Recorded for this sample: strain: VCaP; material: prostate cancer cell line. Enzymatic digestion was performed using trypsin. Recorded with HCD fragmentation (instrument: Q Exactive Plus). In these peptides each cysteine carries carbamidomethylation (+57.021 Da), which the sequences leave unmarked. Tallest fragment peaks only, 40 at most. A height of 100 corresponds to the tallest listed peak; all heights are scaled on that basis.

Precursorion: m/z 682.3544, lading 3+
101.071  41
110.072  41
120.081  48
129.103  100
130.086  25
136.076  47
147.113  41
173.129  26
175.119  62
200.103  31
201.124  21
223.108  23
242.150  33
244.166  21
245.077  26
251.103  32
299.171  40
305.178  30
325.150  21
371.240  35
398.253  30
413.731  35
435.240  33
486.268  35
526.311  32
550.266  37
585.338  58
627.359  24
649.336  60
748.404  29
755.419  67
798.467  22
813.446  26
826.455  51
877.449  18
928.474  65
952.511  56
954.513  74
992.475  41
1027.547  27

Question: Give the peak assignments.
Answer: 101.071 (imm Q), 175.119 (y1), 299.171 (internal AQV), 305.178 (b5-H2O++), 371.240 (y3-CH4SO), 398.253 (b3), 413.731 (b7++), 435.240 (y3), 486.268 (y4-CH4SO), 526.311 (b4), 550.266 (y4), 585.338 (y5-CH4SO), 627.359 (b5), 649.336 (y5), 748.404 (y6), 755.419 (b6), 813.446 (y7-CH4SO), 826.455 (b7), 877.449 (y7), 928.474 (y8-CH4SO), 954.513 (b8), 992.475 (y8), 1027.547 (y9-CH4SO)

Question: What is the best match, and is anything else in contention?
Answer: RLQQTQAQVDEVVDIM[Oxidation]R (confident, 99%)

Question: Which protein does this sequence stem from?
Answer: Vesicle-associated membrane protein 2 (VAMP2, P63027), residues 31 to 47.

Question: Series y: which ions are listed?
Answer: y1, y3, y4, y5, y6, y7 and y8.

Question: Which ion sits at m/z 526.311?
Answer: m/z 526.311 is assigned as b4, that is, the first 4 residues (RLQQ), charge 1+.

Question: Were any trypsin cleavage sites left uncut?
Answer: n = 1; after R1.